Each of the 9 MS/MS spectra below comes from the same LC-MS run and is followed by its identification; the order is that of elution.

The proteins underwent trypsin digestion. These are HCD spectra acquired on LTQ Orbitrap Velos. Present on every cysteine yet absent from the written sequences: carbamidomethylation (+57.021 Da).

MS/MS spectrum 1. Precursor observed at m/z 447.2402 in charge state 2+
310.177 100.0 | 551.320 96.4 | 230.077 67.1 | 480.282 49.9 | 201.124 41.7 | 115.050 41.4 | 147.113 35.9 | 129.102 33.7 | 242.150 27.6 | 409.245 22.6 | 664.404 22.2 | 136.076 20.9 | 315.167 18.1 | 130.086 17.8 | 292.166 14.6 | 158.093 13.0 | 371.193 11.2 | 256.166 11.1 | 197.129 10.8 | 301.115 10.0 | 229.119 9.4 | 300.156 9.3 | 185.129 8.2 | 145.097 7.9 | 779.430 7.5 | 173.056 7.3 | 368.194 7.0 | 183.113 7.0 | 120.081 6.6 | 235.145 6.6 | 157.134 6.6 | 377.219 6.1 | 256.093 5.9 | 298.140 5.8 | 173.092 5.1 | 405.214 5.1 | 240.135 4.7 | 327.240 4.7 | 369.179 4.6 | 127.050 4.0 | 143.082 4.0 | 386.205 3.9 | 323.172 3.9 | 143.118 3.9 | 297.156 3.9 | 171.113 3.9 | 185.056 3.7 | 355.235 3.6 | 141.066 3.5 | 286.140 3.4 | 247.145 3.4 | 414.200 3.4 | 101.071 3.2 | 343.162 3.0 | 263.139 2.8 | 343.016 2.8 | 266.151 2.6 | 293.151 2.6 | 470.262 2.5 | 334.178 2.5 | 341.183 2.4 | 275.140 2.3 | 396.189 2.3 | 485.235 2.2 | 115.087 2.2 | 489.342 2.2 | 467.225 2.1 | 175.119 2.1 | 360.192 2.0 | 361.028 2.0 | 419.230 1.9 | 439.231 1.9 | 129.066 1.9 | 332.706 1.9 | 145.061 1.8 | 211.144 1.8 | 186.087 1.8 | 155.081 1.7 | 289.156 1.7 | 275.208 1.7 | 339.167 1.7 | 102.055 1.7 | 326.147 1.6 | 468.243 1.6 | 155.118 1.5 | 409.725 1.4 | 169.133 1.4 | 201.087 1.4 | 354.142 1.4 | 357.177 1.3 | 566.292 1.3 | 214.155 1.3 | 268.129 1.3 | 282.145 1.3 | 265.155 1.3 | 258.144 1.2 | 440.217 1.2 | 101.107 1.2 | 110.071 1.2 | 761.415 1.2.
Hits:
  GGDLAAVYK [99%]
Chemical formula: C40H64N10O13
Annotated peaks:
immonium K 101.11
b2 115.05
int(AA-CO) 115.09
y1-H2O 129.10
y1-NH3 130.09
immonium Y 136.08
int(AA) 143.08
int(AV-CO) 143.12
int(GD-CO) 145.06
y1 147.11
int(LA-CO) 157.13
int(AV) 171.11
int(GD) 173.06
int(LA) 185.13
int(DL-CO) 201.12
int(DL) 229.12
b3 230.08
int(VY-CO) 235.15
int(AAV) 242.15
int(LAA) 256.17
int(VY) 263.14
int(GDL) 286.14
y2-H2O 292.17
y2-NH3 293.15
int(DLA) 300.16
y2 310.18
a4 315.17
y6++ 332.71
int(AVY) 334.18
b4 343.16
int(LAAV) 355.24
int(GDLA) 357.18
int(DLAA) 371.19
a5 386.21
b5-H2O 396.19
int(AAVY) 405.21
y3 409.25
y8-H2O++ 409.73
b5 414.20
b6-H2O 467.23
y4 480.28
b6 485.24
y5 551.32
b7-H2O 566.29
y6 664.40
y7-H2O 761.42
y7 779.43

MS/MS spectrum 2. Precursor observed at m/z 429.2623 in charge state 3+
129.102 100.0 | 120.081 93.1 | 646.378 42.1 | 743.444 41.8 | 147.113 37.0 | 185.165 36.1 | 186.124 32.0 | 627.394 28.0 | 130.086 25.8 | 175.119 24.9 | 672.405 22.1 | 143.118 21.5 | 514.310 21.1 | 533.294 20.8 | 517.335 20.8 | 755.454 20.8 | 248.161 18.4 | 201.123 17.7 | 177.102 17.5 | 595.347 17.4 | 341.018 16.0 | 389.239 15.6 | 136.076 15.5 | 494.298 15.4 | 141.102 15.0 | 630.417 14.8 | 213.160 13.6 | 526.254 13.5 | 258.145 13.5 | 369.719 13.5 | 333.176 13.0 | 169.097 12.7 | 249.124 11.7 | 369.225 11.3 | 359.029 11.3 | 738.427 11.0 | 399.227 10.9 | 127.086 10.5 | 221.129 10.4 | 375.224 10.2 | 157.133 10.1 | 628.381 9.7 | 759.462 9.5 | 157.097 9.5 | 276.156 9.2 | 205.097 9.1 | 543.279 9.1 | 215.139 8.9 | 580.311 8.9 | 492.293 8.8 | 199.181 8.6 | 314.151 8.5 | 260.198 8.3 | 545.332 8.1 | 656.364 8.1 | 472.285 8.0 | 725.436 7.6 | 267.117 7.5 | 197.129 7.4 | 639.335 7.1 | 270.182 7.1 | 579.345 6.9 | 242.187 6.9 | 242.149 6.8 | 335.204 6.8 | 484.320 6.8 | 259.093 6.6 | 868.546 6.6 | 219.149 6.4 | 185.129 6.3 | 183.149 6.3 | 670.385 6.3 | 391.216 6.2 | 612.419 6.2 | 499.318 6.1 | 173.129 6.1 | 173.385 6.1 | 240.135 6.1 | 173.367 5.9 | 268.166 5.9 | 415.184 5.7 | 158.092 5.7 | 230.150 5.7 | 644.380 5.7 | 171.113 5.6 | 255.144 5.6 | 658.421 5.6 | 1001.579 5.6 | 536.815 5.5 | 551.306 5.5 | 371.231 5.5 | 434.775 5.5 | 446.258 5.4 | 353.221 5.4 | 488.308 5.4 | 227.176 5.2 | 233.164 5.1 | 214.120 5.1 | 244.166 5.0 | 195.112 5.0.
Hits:
  KGVEEIIKLEK [99%]
Chemical formula: C58H104N14O18
Annotated peaks:
y1-H2O 129.10
y1-NH3 130.09
y1 147.11
b2-NH3 169.10
b2 186.12
y2-H2O 258.15
b3-NH3 268.17
y2 276.16
y3-H2O 371.23
y3 389.24
y8-H2O++ 492.29
y4-H2O 499.32
y4 517.34
b5-NH3 526.25
b5 543.28
y10++ 579.35
y5 630.42
b6-NH3 639.34
b6 656.36
y8 1001.58

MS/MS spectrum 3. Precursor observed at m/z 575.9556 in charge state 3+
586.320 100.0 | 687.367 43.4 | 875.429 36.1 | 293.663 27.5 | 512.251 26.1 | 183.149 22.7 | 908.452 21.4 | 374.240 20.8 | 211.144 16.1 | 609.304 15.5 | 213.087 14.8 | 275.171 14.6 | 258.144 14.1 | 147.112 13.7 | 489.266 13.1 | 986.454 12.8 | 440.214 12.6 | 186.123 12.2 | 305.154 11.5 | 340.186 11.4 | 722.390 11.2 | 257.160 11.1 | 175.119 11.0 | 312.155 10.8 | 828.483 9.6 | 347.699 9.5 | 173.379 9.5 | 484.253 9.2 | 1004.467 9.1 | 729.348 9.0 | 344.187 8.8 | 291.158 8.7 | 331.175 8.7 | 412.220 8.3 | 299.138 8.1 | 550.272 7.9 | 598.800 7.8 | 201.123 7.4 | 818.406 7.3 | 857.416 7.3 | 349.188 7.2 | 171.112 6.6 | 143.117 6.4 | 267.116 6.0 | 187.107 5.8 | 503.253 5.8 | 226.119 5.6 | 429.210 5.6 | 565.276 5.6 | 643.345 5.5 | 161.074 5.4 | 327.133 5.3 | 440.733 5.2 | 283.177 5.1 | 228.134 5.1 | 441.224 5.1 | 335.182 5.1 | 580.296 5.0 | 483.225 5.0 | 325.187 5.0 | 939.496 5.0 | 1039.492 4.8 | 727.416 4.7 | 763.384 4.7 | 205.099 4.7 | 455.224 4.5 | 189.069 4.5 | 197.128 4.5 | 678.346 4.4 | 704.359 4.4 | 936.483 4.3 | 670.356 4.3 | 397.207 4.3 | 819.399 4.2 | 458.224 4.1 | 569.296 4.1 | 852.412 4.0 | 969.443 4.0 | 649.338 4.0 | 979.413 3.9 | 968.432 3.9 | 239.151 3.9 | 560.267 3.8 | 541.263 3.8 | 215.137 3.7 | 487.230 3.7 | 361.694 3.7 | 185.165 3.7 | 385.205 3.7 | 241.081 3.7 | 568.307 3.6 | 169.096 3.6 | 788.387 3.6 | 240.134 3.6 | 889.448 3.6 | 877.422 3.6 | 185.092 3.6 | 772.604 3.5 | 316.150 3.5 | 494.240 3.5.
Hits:
  GKYYPLEGMTPDVQK [99%]
Chemical formula: C78H120N18O24S
Annotated peaks:
y1 147.11
int(GM-CO) 161.07
b2-NH3 169.10
int(PL-CO) 183.15
int(PD-CO) 185.09
b2 186.12
int(GM) 189.07
int(PL) 211.14
int(PD) 213.09
int(VQ) 228.13
y2-H2O 257.16
y2-NH3 258.14
y2 275.17
y5++ 293.66
int(YY-CO) 299.14
b5++ 305.15
int(PDV) 312.16
int(YY) 327.13
b3-H2O 331.18
y6-H2O++ 335.18
int(PLE) 340.19
y6++ 344.19
b3 349.19
b6++ 361.69
y3 374.24
int(PLEG) 397.21
y8-H2O++ 429.21
int(PDVQ) 440.21
a4 484.25
y4 489.27
b4-H2O 494.24
int(YPLE) 503.25
b4 512.25
y10-H2O++ 550.27
y5-H2O 568.31
y5-NH3 569.30
y5 586.32
y11-H2O++ 598.80
b5 609.30
y6 687.37
b6 722.39
y7 818.41
y8-H2O 857.42
y8 875.43
b8 908.45
y9-H2O 986.45
y9 1004.47
b9 1039.49

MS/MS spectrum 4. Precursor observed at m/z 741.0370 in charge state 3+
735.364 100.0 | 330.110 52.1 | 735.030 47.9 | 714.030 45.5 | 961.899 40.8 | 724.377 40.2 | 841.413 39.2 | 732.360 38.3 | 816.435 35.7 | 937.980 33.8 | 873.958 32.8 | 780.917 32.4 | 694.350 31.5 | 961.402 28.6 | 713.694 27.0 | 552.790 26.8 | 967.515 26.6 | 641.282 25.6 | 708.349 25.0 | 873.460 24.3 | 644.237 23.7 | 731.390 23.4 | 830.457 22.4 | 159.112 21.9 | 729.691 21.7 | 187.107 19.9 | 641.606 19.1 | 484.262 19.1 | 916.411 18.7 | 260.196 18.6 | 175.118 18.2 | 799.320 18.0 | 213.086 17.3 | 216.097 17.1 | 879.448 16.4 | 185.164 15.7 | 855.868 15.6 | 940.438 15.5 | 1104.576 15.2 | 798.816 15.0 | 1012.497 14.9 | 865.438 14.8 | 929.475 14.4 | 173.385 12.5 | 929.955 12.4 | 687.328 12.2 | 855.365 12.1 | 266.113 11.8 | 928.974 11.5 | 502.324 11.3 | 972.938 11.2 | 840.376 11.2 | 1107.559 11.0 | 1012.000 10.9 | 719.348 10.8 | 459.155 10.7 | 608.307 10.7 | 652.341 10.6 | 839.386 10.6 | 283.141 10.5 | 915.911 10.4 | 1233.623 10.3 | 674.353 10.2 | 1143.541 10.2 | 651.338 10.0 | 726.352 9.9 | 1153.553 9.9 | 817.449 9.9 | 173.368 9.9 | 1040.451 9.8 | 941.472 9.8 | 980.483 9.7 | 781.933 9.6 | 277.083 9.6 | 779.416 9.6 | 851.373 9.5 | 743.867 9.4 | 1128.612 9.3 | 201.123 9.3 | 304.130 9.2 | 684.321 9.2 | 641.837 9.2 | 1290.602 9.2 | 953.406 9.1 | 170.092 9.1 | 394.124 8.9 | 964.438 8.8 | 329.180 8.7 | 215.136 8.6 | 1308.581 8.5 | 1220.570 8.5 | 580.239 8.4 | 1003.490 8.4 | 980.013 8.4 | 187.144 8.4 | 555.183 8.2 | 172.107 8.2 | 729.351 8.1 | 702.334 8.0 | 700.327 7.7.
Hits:
  QAM[+15.9949]ENALTIEHHVNDELLK [99%]
Chemical formula: C94H153N27O33S
Annotated peaks:
a2 172.11
y3++ 187.14
y2 260.20
b3-CH4SO 283.14
b3-NH3 330.11
b4-NH3 459.16
y8++ 484.26
y4 502.32
y9++ 552.79
y10-H2O++ 608.31
b6-NH3 644.24
y12++ 724.38
y6 731.39
p-H2O+++ 735.03
p-NH3+++ 735.36
y13++ 780.92
y14++ 816.44
y7 830.46
y15++ 873.46
y15++ 13C 873.96
b16-H2O++ 915.91
b16-H2O++ 13C 916.41
y16-H2O++ 928.97
y16-NH3++ 929.48
y16++ 937.98
y8 967.52
b17-NH3++ 972.94
y9 1104.58
y10 1233.62

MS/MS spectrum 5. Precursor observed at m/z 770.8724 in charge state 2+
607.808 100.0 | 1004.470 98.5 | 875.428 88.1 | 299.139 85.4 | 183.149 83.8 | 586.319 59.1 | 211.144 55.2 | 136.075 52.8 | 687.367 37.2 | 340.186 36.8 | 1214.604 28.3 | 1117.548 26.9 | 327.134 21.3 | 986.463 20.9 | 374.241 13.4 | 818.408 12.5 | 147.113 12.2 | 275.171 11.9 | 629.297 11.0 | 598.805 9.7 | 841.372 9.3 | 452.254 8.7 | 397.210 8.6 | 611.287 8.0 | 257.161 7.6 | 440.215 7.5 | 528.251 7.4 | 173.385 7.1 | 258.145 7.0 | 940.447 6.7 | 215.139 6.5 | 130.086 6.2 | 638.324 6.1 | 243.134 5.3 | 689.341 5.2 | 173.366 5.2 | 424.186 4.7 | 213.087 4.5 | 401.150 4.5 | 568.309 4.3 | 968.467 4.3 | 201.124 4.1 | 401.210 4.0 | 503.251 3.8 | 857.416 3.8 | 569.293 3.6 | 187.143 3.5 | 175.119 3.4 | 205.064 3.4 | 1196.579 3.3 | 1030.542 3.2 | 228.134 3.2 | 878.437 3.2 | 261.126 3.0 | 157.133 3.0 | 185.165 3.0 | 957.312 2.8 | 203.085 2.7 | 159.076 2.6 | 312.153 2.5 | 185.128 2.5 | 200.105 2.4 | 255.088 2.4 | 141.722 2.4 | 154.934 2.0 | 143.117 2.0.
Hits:
  YYPLEGMTPDVQK [99%]
Chemical formula: C70H105N15O22S
Annotated peaks:
y1-NH3 130.09
immonium Y 136.08
y1 147.11
int(PL-CO) 183.15
int(PL) 211.14
int(PD) 213.09
int(LE-CO) 215.14
int(VQ) 228.13
int(LE) 243.13
y2-H2O 257.16
y2-NH3 258.15
y2 275.17
a2 299.14
int(PDV) 312.15
b2 327.13
int(PLE) 340.19
y3 374.24
int(PLEG) 397.21
b3 424.19
int(PDVQ) 440.22
int(YPLE) 503.25
int(PLEGM) 528.25
y5-H2O 568.31
y5-NH3 569.29
y5 586.32
y11-H2O++ 598.81
y11++ 607.81
int(PLEGMT) 629.30
y6 687.37
y12++ 689.34
y7 818.41
y8-H2O 857.42
y8 875.43
y9-H2O 986.46
y9 1004.47
y10 1117.55
y11 1214.60

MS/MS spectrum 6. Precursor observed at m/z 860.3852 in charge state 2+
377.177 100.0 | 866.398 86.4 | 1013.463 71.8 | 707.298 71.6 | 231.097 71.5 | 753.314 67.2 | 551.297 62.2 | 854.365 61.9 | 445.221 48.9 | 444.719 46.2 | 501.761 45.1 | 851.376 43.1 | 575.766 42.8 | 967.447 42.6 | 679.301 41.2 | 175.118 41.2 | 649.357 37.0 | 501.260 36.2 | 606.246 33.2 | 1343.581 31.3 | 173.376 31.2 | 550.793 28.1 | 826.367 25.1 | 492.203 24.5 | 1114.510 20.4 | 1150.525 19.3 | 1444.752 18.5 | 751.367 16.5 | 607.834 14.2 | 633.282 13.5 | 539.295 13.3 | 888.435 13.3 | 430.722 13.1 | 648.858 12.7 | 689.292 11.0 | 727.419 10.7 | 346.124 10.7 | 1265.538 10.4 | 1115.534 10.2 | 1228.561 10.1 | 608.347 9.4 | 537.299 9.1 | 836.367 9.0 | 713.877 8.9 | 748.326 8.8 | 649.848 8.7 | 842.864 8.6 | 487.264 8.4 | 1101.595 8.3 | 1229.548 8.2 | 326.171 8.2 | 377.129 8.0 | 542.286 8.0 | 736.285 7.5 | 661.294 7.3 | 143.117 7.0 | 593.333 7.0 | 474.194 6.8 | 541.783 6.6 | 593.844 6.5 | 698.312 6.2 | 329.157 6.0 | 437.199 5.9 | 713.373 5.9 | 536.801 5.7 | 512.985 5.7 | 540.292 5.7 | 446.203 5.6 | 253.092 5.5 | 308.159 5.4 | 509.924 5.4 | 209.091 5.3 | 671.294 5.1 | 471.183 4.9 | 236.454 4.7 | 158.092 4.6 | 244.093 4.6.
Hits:
  [-17.0265]-QLTEDHFLFNDSDR [99%]
Chemical formula: C75H106N20O27
Annotated peaks:
y1-NH3 158.09
y1 175.12
int(TE) 231.10
int(DH) 253.09
b3-H2O 308.16
b3 326.17
int(TED) 346.12
y3 377.18
b4-H2O 437.20
y4-H2O 474.19
y4 492.20
y9++ 575.77
y5 606.25
y10++ 633.28
a6 679.30
b6-H2O 689.29
b6 707.30
y6-NH3 736.29
y12++ 748.33
y6 753.31
a7 826.37
p-H2O++ 851.38
b7 854.37
y7 866.40
b8 967.45
y8 1013.46
b9 1114.51
y9 1150.53
b10 1228.56
b11 1343.58

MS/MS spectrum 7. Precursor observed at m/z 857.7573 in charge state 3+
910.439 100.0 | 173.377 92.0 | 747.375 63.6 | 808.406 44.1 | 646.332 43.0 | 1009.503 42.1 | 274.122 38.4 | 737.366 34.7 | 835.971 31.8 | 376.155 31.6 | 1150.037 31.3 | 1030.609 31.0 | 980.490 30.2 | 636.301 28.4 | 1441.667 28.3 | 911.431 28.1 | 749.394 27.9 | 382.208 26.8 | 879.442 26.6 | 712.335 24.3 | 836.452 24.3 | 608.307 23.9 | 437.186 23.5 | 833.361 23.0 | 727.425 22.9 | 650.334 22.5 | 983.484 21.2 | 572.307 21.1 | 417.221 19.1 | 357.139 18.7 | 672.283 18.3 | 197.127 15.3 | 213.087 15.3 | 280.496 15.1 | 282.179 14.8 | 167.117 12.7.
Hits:
  M[+15.9949]DIFLLPVANPDGYVYTQTQNR [90%]
Chemical formula: C115H175N29O36S
Annotated peaks:
b3 376.16
int(PVAN) 382.21
y3 417.22
b5-CH4SO 572.31
b5 636.30
y5 646.33
y12-H2O++ 712.34
y6 747.38
b6 749.39
y7 910.44
y8 1009.50
y12 1441.67

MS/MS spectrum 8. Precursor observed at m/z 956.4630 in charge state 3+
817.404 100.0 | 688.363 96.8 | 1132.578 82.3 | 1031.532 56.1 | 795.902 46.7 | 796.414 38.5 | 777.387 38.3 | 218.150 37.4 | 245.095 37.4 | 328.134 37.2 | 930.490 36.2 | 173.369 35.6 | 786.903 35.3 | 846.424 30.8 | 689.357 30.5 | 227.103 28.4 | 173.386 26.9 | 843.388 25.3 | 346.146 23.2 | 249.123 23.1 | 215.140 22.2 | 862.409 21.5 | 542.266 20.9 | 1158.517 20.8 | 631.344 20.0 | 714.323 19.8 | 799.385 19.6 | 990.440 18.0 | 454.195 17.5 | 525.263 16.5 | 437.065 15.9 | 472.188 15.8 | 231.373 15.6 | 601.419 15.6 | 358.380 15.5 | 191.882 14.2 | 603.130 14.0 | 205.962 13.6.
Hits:
  EFPEMNLESVTPM[+15.9949]TLTTLEGGNLEAK [90%]
Chemical formula: C123H199N29O45S2
Annotated peaks:
int(TL) 215.14
y2 218.15
int(PE) 227.10
int(PM[+15.9949]) 245.10
a2 249.12
int(TPM[+15.9949]-H2O) 328.13
int(TPM[+15.9949]) 346.15
int(PEMN) 472.19
y6 631.34
y7 688.36
y15-H2O++ 786.90
y15++ 795.90
y8-H2O 799.39
y8 817.40
y16++ 846.42
y9 930.49
b8 990.44
y10 1031.53
y11 1132.58
b10-H2O 1158.52

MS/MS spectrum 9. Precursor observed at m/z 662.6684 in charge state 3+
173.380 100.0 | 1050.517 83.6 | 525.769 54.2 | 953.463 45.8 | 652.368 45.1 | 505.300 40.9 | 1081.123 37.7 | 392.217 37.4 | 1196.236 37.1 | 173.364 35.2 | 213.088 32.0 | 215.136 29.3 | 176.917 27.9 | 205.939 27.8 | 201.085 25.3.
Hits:
  TSTLESVAFPDWFIASSK [90%]
Chemical formula: C92H136N20O29
Annotated peaks:
int(PD) 213.09
y4 392.22
y5 505.30
y9++ 525.77
y6 652.37
y8 953.46
y9 1050.52